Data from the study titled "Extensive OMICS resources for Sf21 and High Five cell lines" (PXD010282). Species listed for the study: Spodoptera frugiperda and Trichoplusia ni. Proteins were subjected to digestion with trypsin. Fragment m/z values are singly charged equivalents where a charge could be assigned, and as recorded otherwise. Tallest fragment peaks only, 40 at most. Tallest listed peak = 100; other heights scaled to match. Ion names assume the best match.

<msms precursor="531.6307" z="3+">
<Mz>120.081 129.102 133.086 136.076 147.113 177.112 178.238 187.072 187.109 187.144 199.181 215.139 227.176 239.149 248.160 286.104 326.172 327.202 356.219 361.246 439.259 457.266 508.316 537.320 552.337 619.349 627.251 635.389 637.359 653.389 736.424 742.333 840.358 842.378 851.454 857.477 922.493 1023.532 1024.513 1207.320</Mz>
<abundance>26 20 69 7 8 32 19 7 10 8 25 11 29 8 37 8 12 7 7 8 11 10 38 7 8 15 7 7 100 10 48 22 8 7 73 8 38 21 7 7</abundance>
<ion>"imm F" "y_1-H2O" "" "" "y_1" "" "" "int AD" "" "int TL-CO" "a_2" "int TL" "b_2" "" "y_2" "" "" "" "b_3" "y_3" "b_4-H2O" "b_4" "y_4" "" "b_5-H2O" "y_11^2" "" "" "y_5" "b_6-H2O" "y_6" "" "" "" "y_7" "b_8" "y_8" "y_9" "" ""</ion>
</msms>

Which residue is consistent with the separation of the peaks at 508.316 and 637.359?
Between the peaks lies a gap of 129.043, matching glutamate (E), for which the residue mass is 129.043.

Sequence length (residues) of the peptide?
Peptide length = 14 residues.

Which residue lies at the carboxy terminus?
Lysine, i.e. K.

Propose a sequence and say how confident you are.
LLETLTADVEFLTK (very strong, 99%)

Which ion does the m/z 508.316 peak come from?
That's y_4 at m/z 508.316, in other words the last 4 residues (FLTK), charge 1+.

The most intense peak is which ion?
The peak at m/z 637.359 is assigned to y_5, which represents the last 5 residues (EFLTK), charge 1+.